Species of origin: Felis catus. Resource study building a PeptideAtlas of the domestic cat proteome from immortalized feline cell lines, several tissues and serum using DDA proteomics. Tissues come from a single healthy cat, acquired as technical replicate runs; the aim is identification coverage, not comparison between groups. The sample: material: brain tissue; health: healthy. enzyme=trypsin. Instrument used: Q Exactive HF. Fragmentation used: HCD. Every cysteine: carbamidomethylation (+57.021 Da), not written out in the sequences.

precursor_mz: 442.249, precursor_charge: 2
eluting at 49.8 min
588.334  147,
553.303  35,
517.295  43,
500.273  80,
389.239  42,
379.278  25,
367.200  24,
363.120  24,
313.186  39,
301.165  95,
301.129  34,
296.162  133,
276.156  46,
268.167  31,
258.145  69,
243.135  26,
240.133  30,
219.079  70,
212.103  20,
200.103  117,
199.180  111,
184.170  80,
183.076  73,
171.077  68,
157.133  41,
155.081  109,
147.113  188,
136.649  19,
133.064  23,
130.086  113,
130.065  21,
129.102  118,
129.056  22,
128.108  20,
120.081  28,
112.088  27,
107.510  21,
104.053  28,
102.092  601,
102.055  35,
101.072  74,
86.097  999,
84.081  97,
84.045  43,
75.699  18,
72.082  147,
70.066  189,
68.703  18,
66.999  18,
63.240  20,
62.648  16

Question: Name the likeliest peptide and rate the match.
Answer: (pyro)-QALAQLEK (confidence 99%)

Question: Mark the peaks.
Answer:
* 84.05 = a1
* 84.08 = Imm-K-NH3
* 86.10 = Imm-L/I
* 101.07 = Imm-Q
* 102.06 = Imm-E
* 129.10 = y1-H2O
* 130.09 = y1-NH3
* 147.11 = y1
* 155.08 = a2
* 183.08 = b2
* 200.10 = int. AQ
* 243.14 = int. LE
* 258.15 = y2-H2O
* 268.17 = a3
* 276.16 = y2
* 296.16 = b3
* 313.19 = int. LAQ
* 367.20 = b4
* 389.24 = y3
* 500.27 = y4-NH3
* 517.30 = y4
* 588.33 = y5